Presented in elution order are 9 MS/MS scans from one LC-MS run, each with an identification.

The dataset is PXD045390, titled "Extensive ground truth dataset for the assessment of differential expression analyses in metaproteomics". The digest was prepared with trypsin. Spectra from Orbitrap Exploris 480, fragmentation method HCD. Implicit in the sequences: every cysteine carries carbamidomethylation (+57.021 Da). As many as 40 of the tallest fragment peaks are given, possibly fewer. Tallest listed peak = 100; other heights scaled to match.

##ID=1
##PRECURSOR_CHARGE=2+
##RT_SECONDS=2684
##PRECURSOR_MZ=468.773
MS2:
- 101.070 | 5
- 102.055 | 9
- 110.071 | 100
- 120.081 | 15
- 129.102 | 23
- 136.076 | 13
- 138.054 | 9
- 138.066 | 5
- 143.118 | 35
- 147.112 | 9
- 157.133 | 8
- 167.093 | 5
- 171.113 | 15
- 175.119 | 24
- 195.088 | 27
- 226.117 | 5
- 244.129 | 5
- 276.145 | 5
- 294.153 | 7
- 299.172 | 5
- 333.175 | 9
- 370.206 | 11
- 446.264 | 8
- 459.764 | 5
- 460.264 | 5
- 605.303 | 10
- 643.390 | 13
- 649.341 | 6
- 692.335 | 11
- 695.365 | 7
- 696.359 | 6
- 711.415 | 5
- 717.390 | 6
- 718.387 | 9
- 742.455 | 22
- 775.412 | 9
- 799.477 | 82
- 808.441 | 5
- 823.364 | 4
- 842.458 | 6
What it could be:
1. HGVQNLLR | 99%
Modifications: none
Matched intensity: 54%
Cleavages seen: 5 of 7
Neutral mass: 935.531 Da
What each peak is: 175.119 = y1, 643.390 = y5, 742.455 = y6, 799.477 = y7, 195.088 = b2, 294.153 = b3, 649.341 = b6, 276.145 = b3-18, 167.093 = a2, 459.764 = p-18^2, 101.070 = imm Q, 110.071 = imm H, 460.264 = p-18^2 isotope

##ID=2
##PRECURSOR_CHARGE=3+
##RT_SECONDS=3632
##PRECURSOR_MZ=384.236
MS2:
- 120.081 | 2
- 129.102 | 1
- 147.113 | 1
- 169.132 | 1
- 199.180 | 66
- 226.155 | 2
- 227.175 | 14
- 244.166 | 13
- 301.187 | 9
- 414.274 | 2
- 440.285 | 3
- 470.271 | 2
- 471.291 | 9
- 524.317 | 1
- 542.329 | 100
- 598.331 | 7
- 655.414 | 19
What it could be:
1. RLEAAGLPVPK | 90%
Modifications: none
Matched intensity: 12%
Cleavages seen: 5 of 10
Neutral mass: 1149.686 Da
What each peak is: 147.113 = y1, 244.166 = y2, 440.285 = y4, 470.271 = b4, 598.331 = b6, 129.102 = y1-18, 226.155 = y2-18

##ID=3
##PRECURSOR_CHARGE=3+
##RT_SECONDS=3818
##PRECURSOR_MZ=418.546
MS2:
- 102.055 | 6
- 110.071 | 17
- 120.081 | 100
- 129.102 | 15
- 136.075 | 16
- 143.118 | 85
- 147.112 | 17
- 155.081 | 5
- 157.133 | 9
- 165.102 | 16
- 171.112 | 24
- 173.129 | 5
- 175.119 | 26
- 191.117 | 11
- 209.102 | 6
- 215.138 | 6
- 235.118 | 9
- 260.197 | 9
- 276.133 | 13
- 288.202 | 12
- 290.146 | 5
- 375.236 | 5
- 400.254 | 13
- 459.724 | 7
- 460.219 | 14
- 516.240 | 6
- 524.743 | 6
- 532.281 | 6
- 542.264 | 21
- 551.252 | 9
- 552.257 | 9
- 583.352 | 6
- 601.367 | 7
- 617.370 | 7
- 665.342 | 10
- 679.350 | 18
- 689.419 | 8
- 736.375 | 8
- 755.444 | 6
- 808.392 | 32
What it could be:
1. GLFQEFNKDR | 99%
Modifications: none
Matched intensity: 59%
Cleavages seen: 6 of 9
Neutral mass: 1252.616 Da
What each peak is: 175.119 = y1, 290.146 = y2, 532.281 = y4, 679.350 = y5, 808.392 = y6, 542.264 = y8^2, 171.112 = b2, 459.724 = y7-18^2, 460.219 = y7-17^2, 143.118 = a2, 276.133 = internal FQ, 102.055 = imm E, 120.081 = imm F

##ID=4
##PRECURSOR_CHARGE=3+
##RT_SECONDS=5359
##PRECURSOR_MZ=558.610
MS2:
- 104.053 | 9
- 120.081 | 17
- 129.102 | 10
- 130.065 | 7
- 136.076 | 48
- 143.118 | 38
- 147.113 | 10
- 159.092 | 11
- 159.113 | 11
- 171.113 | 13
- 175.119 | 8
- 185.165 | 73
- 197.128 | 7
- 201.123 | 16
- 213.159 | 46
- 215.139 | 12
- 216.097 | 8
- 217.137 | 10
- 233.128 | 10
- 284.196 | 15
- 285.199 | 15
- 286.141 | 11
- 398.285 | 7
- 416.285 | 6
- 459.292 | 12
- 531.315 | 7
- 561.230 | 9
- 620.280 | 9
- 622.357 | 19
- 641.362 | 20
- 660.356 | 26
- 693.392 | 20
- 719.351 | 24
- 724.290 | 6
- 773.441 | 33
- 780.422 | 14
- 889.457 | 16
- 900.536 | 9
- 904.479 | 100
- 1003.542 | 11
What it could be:
1. GIPYEGNYSAYLQAK | 90%
Modifications: none
Matched intensity: 28%
Cleavages seen: 6 of 14
Neutral mass: 1672.808 Da
What each peak is: 147.113 = y1, 459.292 = y4, 622.357 = y5, 693.392 = y6, 780.422 = y7, 171.113 = b2, 129.102 = y1-18, 201.123 = y2-17, 143.118 = a2, 561.230 = internal PYEGN, 724.290 = internal PYEGNY, 136.076 = imm Y
Probably mixed in: LVMIEDGVLK, 2+, precursor 558.82. Ions: 213.159 = b2, 416.285 = y4, 531.315 = y5, 660.356 = y6, 773.441 = y7, 904.479 = y8, 1003.542 = y9

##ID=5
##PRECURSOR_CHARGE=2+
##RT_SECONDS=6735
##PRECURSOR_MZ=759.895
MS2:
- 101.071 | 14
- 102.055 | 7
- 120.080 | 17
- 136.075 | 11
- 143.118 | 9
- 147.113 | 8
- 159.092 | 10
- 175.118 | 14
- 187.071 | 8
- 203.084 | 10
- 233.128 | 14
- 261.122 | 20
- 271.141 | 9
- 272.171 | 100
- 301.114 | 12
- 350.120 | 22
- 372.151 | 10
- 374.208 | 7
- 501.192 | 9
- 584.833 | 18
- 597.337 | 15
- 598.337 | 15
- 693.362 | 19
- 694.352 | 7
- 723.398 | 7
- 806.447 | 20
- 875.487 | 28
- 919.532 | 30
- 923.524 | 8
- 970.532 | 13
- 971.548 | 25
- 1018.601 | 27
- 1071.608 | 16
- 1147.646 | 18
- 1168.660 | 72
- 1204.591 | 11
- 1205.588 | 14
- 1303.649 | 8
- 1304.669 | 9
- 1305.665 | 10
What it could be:
1. DANAEVILNQLYR | 99%
Modifications: none
Matched intensity: 28%
Cleavages seen: 8 of 12
Neutral mass: 1517.775 Da
What each peak is: 175.118 = y1, 693.362 = y5, 806.447 = y6, 919.532 = y7, 1018.601 = y8, 1147.646 = y9, 187.071 = b2, 301.114 = b3, 372.151 = b4, 501.192 = b5, 101.071 = imm Q, 102.055 = imm E, 136.075 = imm Y

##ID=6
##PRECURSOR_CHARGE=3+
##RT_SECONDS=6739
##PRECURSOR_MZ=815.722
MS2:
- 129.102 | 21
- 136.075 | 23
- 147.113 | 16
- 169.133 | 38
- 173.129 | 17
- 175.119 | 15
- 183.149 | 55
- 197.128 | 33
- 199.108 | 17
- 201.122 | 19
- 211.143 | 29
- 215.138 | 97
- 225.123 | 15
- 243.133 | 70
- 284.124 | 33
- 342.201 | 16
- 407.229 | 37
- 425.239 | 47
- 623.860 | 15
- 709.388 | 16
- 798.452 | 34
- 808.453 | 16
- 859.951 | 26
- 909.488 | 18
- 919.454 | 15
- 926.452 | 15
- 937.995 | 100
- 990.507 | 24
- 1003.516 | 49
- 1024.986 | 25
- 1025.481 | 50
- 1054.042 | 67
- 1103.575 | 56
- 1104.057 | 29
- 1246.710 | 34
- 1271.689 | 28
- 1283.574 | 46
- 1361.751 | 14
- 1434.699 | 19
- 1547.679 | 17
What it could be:
1. GEPLPTFGVTYPFSSHNYEFR | 90%
Modifications: none
Matched intensity: 16%
Cleavages seen: 5 of 20
Neutral mass: 2444.144 Da
What each peak is: 175.119 = y1, 1283.574 = y10, 1547.679 = y12, 1024.986 = y17^2, 284.124 = b3, 136.075 = imm Y, 1025.481 = y17^2 isotope

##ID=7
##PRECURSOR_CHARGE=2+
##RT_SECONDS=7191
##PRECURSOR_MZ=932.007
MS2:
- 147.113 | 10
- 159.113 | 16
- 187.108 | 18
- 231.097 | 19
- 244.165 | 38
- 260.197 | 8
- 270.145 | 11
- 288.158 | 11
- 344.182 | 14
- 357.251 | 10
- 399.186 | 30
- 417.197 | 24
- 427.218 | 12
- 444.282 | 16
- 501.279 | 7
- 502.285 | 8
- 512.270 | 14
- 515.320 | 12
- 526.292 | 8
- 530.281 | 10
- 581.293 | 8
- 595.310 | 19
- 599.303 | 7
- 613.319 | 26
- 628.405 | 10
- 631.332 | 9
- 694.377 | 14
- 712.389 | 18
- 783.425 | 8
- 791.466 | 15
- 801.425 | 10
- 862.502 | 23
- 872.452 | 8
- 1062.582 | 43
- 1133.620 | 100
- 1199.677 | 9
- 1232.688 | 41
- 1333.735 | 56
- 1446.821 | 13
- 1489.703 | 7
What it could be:
1. SVTELTVAEAAYLASLPK | 99%
Modifications: none
Matched intensity: 84%
Cleavages seen: 15 of 17
Neutral mass: 1861.999 Da
What each peak is: 147.113 = y1, 244.165 = y2, 357.251 = y3, 444.282 = y4, 515.320 = y5, 628.405 = y6, 791.466 = y7, 862.502 = y8, 1062.582 = y10, 1133.620 = y11, 1232.688 = y12, 1333.735 = y13, 1446.821 = y14, 187.108 = b2, 288.158 = b3, 417.197 = b4, 530.281 = b5, 631.332 = b6, 270.145 = b3-18, 399.186 = b4-18, 512.270 = b5-18, 613.319 = b6-18, 712.389 = b7-18, 783.425 = b8-18, 159.113 = a2, 502.285 = a5, 231.097 = internal TE, 344.182 = internal TEL

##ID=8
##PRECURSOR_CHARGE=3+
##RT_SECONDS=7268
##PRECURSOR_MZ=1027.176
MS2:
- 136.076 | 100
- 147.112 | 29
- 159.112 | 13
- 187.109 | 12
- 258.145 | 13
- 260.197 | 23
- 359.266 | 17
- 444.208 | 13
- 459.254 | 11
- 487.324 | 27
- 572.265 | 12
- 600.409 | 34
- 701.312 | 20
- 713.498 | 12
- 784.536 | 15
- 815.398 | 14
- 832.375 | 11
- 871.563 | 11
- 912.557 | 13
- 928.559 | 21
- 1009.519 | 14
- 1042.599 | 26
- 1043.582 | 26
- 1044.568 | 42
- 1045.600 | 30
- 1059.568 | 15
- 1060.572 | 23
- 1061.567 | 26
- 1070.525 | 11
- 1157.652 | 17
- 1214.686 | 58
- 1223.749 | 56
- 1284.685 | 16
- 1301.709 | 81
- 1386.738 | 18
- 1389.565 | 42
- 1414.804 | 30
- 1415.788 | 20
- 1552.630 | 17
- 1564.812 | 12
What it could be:
1. SVADAQEQDTSAADYLLSGDNGSAIIQVIK | 99%
Modifications: none
Matched intensity: 64%
Cleavages seen: 19 of 29
Neutral mass: 3078.506 Da
What each peak is: 147.112 = y1, 260.197 = y2, 359.266 = y3, 487.324 = y4, 600.409 = y5, 713.498 = y6, 784.536 = y7, 871.563 = y8, 1157.652 = y11, 1214.686 = y12, 1301.709 = y13, 1414.804 = y14, 187.109 = b2, 258.145 = b3, 444.208 = b5, 572.265 = b6, 701.312 = b7, 1389.565 = b14, 1552.630 = b15, 1284.685 = y13-17, 1009.519 = y20-17^2, 1059.568 = y21-18^2, 159.112 = a2, 136.076 = imm Y

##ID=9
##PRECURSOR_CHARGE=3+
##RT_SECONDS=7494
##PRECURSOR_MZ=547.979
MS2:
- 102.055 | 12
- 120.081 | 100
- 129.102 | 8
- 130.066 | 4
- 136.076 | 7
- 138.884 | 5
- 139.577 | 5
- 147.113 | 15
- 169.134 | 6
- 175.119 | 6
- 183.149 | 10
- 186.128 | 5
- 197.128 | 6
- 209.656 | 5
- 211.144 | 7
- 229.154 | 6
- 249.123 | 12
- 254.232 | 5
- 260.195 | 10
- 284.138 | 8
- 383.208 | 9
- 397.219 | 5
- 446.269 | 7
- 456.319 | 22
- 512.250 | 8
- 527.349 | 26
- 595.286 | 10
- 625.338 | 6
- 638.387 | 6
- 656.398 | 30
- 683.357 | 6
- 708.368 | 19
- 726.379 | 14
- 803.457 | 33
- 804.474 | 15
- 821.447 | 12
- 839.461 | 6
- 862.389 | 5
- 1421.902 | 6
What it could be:
1. LPWVETIFEAPVLK | 99%
Modifications: none
Matched intensity: 78%
Cleavages seen: 10 of 13
Neutral mass: 1640.915 Da
What each peak is: 147.113 = y1, 260.195 = y2, 456.319 = y4, 527.349 = y5, 656.398 = y6, 803.457 = y7, 211.144 = b2, 397.219 = b3, 625.338 = b5, 726.379 = b6, 839.461 = b7, 129.102 = y1-18, 638.387 = y6-18, 708.368 = b6-18, 821.447 = b7-18, 183.149 = a2, 169.134 = internal PV-28, 197.128 = internal PV, 284.138 = internal PW, 383.208 = internal PWV, 512.250 = internal PWVE, 102.055 = imm E, 120.081 = imm F